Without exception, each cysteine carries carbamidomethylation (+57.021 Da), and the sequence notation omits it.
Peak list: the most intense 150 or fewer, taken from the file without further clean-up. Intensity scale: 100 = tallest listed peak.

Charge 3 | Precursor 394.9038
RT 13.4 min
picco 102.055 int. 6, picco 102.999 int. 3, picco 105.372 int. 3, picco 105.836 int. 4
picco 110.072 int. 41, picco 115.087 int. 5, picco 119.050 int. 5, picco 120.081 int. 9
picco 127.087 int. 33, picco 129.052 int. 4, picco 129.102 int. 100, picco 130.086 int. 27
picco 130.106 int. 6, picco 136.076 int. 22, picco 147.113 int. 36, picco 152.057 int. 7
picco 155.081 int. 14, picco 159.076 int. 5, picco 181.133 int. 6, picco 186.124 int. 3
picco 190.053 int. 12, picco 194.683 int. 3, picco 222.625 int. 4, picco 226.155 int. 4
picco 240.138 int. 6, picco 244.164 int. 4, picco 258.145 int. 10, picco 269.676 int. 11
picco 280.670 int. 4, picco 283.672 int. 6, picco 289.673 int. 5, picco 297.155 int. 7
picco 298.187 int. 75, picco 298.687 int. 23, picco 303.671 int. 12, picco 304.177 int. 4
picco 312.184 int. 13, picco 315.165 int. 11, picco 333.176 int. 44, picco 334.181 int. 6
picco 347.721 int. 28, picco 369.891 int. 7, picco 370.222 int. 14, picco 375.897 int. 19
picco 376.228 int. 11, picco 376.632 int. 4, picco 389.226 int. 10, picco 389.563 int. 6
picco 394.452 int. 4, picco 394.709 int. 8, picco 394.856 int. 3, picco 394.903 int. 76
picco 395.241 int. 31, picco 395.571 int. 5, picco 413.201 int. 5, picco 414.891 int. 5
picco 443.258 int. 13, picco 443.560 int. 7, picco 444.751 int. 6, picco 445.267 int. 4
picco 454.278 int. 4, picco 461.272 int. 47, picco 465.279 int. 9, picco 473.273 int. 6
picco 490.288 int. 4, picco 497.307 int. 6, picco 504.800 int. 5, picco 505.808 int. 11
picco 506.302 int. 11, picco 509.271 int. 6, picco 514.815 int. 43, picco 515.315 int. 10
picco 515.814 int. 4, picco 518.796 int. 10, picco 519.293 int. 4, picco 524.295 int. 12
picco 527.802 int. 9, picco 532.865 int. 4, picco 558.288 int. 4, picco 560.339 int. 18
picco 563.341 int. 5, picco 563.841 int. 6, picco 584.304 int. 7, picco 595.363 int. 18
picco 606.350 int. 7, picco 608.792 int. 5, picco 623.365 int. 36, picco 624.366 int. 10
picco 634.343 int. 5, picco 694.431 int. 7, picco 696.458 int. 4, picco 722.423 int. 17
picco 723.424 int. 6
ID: GPVRNVVKGEK
Match confidence: secure
Could also be: none close
Modifications: none | Calculated monoisotopic mass: 1181.6881 Da | Explained intensity: 66% | Residues whose order the peaks leave open: R4-N5
Peak annotations: 129.102 y(1)-H2O+ | 394.903 p+++ | 461.272 y(4)+ | 333.176 y(3)+ | 514.815 y(9)++ | 623.365 b(6)+ | 147.113 y(1)+ | 127.087 a(2)+ | 395.241 p+++ isotope | 130.086 y(1)-NH3+ | 375.897 y(10)+++ | 560.339 y(5)+ | 595.363 a(6)+ | 722.423 b(7)+ | 155.081 b(2)+ | 370.222 internal-VRN | 443.258 y(4)-H2O+ | 312.184 b(6)++ | 524.295 b(5)+ | 303.671 b(6)-NH3++ | 315.165 y(3)-H2O+ | 376.228 y(10)+++ isotope | 505.808 y(9)-H2O++ | 506.302 y(9)-NH3++ | 518.796 b(10)++ | 258.145 y(2)-H2O+ | 624.366 b(6)+ isotope | 515.315 y(9)++ isotope | 389.226 p-NH3+++ | 465.279 y(8)++ | 694.431 a(7)+ | 102.055 imm. E | 389.563 p-NH3+++ isotope | 723.424 b(7)+ isotope | 130.106 y(1)-H2O+ isotope | 563.841 y(10)++ isotope | 334.181 y(3)+ isotope | 563.341 y(10)++ | 515.814 y(9)++ 2nd isotope | 445.267 b(9)-H2O++ | 222.625 y(4)-NH3++ | 454.278 b(9)++ | 226.155 a(3)+ | 519.293 b(10)++ isotope | 280.670 y(5)++ | 186.124 internal-KG

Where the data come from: Sample: Homo sapiens. The sample: material: brain; extract: sarkosyl-insoluble fraction; clinical group: Parkinson's disease; method: label-free LC-MS/MS, Q Exactive Plus. The peptides come from proteins digested with trypsin. Ions fragmented via HCD.